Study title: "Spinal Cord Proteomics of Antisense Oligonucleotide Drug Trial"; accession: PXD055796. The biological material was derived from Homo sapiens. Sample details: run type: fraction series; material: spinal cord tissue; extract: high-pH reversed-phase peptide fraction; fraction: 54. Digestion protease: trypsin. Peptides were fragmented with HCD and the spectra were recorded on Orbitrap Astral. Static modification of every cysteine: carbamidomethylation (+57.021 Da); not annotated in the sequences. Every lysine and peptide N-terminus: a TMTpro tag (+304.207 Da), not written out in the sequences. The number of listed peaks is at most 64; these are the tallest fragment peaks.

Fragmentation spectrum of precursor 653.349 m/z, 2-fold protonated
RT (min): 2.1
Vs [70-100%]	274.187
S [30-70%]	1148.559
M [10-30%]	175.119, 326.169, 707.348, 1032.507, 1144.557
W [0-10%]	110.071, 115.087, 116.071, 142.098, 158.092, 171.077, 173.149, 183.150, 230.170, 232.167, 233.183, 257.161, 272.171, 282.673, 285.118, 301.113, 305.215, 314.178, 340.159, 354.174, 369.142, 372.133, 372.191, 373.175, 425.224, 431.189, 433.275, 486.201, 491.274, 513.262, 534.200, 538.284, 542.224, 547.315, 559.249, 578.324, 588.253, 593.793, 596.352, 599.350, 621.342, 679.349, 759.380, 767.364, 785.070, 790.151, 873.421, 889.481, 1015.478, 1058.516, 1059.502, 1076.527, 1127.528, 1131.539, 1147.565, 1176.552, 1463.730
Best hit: QNCPIDVR
P(correct): 95%
Modifications: only the fixed ones | Formula: C48[13C]7H93N15[15N]2O17S | Calculated monoisotopic mass: 1304.6832 Da | Matched intensity: 57% | Cleavages seen: 5 of 7 | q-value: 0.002 | Observed mass: 1304.683 Da | Residues the ladder does not order: P4-D6
Peak annotations: [(158.092, "y1-NH3"), (175.119, "y1"), (257.161, "y2-NH3"), (274.187, "y2"), (305.215, "intact tag"), (326.169, "int. PID"), (372.133, "int. NCP"), (372.191, "y3-NH3"), (433.275, "b1"), (486.201, "int. CPID"), (547.315, "b2"), (599.350, "y5"), (679.349, "a3"), (707.348, "b3"), (759.380, "y6"), (873.421, "y7"), (1015.478, "b6-NH3"), (1032.507, "b6")]